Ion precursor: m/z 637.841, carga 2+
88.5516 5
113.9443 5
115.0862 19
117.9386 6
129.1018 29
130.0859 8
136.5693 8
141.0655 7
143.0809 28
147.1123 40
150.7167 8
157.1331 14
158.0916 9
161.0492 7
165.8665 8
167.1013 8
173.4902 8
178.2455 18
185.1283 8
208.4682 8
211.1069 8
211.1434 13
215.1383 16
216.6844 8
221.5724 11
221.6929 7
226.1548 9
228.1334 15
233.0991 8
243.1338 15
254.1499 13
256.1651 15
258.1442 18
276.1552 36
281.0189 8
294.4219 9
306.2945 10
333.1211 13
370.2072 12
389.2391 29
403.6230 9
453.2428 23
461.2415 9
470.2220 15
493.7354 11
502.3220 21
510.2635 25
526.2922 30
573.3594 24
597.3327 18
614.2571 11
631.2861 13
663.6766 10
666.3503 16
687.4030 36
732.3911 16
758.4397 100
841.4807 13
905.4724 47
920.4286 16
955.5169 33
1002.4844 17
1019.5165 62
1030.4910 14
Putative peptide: AALNM(ox)ANALLEK
Probability correct: 99%
Chemical formula: C54H95N15O18S | Explained intensity: 64% | Backbone bonds with an ion: 10 of 11 | Neutral mass: 1273.667 Da | Order not fixed by the main ion series: none
Peaks accounted for:
88.5516 5 [none]
113.9443 5 [none]
115.0862 19 [a2]
117.9386 6 [none]
129.1018 29 [y1-H2O]
130.0859 8 [y1-NH3]
136.5693 8 [none]
141.0655 7 [none]
143.0809 28 [b2]
147.1123 40 [y1]
150.7167 8 [none]
157.1331 14 [internal AL-CO]
158.0916 9 [none]
161.0492 7 [none]
165.8665 8 [none]
167.1013 8 [none]
173.4902 8 [none]
178.2455 18 [none]
185.1283 8 [internal AL]
208.4682 8 [none]
211.1069 8 [none]
211.1434 13 [none]
215.1383 16 [internal LE-CO]
216.6844 8 [none]
221.5724 11 [none]
221.6929 7 [none]
226.1548 9 [none]
228.1334 15 [internal LN]
233.0991 8 [none]
243.1338 15 [internal LE]
254.1499 13 [none]
256.1651 15 [b3]
258.1442 18 [y2-H2O]
276.1552 36 [y2]
281.0189 8 [none]
294.4219 9 [none]
306.2945 10 [none]
333.1211 13 [internal NM(ox)A]
370.2072 12 [b4]
389.2391 29 [y3]
403.6230 9 [none]
453.2428 23 [y8++]
461.2415 9 [none]
470.2220 15 [none]
493.7354 11 [none]
502.3220 21 [y4]
510.2635 25 [y9++]
526.2922 30 [none]
573.3594 24 [y5]
597.3327 18 [none]
614.2571 11 [none]
631.2861 13 [none]
663.6766 10 [none]
666.3503 16 [none]
687.4030 36 [y6]
732.3911 16 [none]
758.4397 100 [y7]
841.4807 13 [y8-CH4SO]
905.4724 47 [y8]
920.4286 16 [none]
955.5169 33 [y9-CH4SO]
1002.4844 17 [y9-NH3]
1019.5165 62 [y9]
1030.4910 14 [none]

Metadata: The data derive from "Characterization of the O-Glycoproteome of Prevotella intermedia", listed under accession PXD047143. Species of origin: Prevotella intermedia ATCC 25611 = DSM 20706. Sample conditions: strain: ATCC 25611. Digestion was done with trypsin. Acquisition was done on Orbitrap Fusion Lumos.